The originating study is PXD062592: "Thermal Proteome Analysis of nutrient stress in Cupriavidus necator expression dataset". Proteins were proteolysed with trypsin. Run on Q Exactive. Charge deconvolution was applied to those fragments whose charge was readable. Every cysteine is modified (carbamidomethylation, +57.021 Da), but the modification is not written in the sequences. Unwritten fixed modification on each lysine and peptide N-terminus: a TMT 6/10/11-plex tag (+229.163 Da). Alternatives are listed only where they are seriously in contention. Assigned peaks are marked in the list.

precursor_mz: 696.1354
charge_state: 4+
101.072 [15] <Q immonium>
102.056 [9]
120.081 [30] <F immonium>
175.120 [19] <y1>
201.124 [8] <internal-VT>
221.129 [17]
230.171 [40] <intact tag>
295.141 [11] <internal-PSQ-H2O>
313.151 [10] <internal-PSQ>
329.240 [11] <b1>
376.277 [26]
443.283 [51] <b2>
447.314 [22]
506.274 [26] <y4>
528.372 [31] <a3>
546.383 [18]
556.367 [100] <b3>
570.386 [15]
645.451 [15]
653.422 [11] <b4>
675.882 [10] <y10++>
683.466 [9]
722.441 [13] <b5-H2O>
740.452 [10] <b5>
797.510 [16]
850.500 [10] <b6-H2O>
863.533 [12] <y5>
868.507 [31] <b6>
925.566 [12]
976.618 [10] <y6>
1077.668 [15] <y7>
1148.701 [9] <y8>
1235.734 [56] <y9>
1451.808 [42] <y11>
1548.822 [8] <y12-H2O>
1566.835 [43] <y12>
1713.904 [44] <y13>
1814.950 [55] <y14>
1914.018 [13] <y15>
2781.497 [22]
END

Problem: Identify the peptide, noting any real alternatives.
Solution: VNIPSQVTFDTDSATIKPSFR
Assignment confidence: very high